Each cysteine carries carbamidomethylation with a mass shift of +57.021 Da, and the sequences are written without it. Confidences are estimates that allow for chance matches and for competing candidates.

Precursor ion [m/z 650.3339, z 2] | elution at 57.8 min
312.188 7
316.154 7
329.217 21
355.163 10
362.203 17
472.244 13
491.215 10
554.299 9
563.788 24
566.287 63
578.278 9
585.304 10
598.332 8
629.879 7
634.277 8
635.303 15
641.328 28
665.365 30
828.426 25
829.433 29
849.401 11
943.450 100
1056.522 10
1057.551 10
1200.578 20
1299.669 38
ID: VGSLDYVGFSQK [99%]
Mods: none | Elemental formula: C59H90N14O19 | Monoisotopic mass: 1298.6507 Da | Precursor mass error: +2.0 ppm | Cleavages seen: 7 of 11 | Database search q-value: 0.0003 | Measured neutral mass: 1298.653 Da | Order not fixed by the main ion series: G2-S3, G8-F9, S10-K12
Ion assignments: y3 at 362.203 | y5 at 566.287 | y6 at 665.365 | y7 at 828.426 | y8 at 943.450 | y9 at 1056.522 | y11 at 1200.578 | b5 at 472.244 | b6 at 635.303 | precursor-H2O++ at 641.328

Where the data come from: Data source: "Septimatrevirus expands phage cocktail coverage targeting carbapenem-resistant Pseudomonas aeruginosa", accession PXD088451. The protease used was trypsin. For these measurements the instrument was timsTOF HT.